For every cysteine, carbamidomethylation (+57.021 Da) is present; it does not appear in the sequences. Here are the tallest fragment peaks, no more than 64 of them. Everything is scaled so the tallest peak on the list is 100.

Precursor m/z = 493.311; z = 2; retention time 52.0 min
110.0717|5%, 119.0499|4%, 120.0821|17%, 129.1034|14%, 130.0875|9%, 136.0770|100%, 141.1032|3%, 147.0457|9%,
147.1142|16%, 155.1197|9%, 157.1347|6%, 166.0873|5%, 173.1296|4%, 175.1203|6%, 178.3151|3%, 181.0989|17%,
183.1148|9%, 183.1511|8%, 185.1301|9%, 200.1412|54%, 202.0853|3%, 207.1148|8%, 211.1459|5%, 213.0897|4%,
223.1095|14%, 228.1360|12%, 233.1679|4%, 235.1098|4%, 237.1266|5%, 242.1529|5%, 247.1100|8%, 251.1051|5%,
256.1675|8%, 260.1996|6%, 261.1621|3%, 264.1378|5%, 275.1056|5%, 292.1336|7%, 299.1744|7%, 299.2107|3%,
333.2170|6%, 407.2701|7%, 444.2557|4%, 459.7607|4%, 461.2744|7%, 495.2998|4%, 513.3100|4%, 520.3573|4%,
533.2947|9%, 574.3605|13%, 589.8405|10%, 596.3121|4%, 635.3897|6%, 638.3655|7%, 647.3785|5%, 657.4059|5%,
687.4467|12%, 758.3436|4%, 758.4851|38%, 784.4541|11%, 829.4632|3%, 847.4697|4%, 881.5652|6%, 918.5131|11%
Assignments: y1 +K 147.1142 | y3 +SV 333.2170 | y4 +Q 461.2744 | y5 +I 574.3605 | y6 +I 687.4467 | y7 +A 758.4851 | b2 +NI 228.1360 | b3 +A 299.1744 | y1-H2O 129.1034 | y1-NH3 130.0875 | b6-H2O 635.3897 | a2 200.1412
Leading candidate: NIAIIQSVK (almost certain, 99%)
PTMs: none; Elemental formula: C44H80N12O13; Theoretical neutral mass: 984.5968 Da; Bond coverage: 6 of 8; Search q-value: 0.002; Neutral mass: 984.607 Da; Residues whose order the peaks leave open: N1-I2, S7-V8

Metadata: Protein digestion was performed with trypsin. Fragment spectra were generated by HCD and measured on Orbitrap Fusion Lumos.